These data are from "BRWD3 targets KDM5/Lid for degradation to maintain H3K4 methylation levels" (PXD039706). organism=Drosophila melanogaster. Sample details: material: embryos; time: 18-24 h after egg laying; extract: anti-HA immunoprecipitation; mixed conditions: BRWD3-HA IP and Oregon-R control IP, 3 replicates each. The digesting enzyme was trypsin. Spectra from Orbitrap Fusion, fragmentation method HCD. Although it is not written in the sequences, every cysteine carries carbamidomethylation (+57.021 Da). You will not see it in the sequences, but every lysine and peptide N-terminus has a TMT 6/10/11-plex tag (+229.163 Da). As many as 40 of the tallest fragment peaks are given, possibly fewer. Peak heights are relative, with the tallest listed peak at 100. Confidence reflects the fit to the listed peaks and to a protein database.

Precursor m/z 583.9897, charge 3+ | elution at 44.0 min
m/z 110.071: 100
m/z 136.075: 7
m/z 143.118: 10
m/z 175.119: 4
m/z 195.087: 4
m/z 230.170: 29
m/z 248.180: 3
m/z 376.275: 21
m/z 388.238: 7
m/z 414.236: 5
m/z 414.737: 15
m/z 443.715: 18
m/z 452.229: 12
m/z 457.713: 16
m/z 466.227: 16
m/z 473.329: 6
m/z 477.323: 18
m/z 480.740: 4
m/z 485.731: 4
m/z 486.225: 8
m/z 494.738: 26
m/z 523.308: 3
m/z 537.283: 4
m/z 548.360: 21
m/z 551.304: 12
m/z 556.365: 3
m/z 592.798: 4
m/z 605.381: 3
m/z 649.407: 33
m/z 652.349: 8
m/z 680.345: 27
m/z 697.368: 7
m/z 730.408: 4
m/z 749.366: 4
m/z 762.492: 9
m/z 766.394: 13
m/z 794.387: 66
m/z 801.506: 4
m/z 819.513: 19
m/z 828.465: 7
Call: GTYENHGLTATK
How sure: near certain
Elemental formula: C71[13C]8H126N18[15N]2O24; Precursor mass error: +0.6 ppm; Backbone bonds with an ion: 10 of 11; Species: Drosophila melanogaster; Precursor neutral mass: 1748.947 Da; Order not fixed by the main ion series: G1-T2
Peak identities:
m/z 110.071: 100 (immonium H)
m/z 136.075: 7 (immonium Y)
m/z 143.118: 10 (unknown)
m/z 175.119: 4 (unknown)
m/z 195.087: 4 (internal-HG)
m/z 230.170: 29 (cleaved tag)
m/z 248.180: 3 (unknown)
m/z 376.275: 21 (y1)
m/z 388.238: 7 (b2)
m/z 414.236: 5 (unknown)
m/z 414.737: 15 (unknown)
m/z 443.715: 18 (unknown)
m/z 452.229: 12 (unknown)
m/z 457.713: 16 (b6-NH3++)
m/z 466.227: 16 (b6++)
m/z 473.329: 6 (unknown)
m/z 477.323: 18 (y2)
m/z 480.740: 4 (unknown)
m/z 485.731: 4 (b7-H2O++)
m/z 486.225: 8 (b7-NH3++)
m/z 494.738: 26 (b7++)
m/z 523.308: 3 (a3)
m/z 537.283: 4 (unknown)
m/z 548.360: 21 (y3)
m/z 551.304: 12 (b3)
m/z 556.365: 3 (unknown)
m/z 592.798: 4 (b9-H2O++)
m/z 605.381: 3 (unknown)
m/z 649.407: 33 (y4)
m/z 652.349: 8 (a4)
m/z 680.345: 27 (b4)
m/z 697.368: 7 (unknown)
m/z 730.408: 4 (unknown)
m/z 749.366: 4 (unknown)
m/z 762.492: 9 (y5)
m/z 766.394: 13 (a5)
m/z 794.387: 66 (b5)
m/z 801.506: 4 (y6-H2O)
m/z 819.513: 19 (y6)
m/z 828.465: 7 (unknown)